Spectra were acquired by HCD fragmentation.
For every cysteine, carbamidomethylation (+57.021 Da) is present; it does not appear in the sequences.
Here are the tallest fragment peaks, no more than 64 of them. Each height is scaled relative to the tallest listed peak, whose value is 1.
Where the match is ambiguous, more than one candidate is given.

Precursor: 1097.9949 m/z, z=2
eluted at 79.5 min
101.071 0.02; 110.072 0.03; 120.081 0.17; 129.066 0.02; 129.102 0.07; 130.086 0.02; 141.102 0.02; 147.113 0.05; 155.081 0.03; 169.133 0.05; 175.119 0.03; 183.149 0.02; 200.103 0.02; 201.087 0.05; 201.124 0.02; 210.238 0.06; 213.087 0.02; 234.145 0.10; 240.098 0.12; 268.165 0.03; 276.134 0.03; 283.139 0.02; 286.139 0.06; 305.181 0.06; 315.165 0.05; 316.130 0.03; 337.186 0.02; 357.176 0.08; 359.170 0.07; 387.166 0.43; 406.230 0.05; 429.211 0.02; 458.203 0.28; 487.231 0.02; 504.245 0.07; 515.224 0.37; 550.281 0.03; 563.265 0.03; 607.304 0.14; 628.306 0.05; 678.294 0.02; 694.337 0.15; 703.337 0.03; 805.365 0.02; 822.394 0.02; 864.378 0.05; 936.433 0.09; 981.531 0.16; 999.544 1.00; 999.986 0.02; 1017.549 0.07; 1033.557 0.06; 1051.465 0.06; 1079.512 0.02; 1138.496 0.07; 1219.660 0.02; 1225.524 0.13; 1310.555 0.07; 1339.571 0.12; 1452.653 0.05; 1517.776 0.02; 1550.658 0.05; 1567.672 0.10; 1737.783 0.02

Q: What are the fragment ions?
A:
147.113  y1 +K
234.145  y2 +S
305.181  y3 +A
406.230  y4 +T
550.281  y6 +GS
607.304  y7 +G
694.337  y8 +S
822.394  y9 +Q
936.433  y10 +N
1051.465  y11 +D
1138.496  y12 +S
1225.524  y13 +S
1339.571  y14 +N
1452.653  y15 +L
1567.672  y16 +D
1737.783  y18 +GL
240.098  b2 +[-17.0265]-QQ
387.166  b3 +F
458.203  b4 +A
515.224  b5 +G
628.306  b6 +L
129.102  y1-H2O
130.086  y1-NH3
805.365  y9-NH3
1550.658  y16-NH3
359.170  a3
487.231  a5
129.066  internal AG
276.134  internal QF
286.139  internal GLD
315.165  internal LNS
357.176  internal AGLD
101.071  Q immonium
120.081  F immonium

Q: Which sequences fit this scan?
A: [-17.0265]-QQFAGLDLNSSDNQSGGSTASK 0.99

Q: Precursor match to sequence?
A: The m/z calculates to 1097.9960, so the error is -1.0 ppm.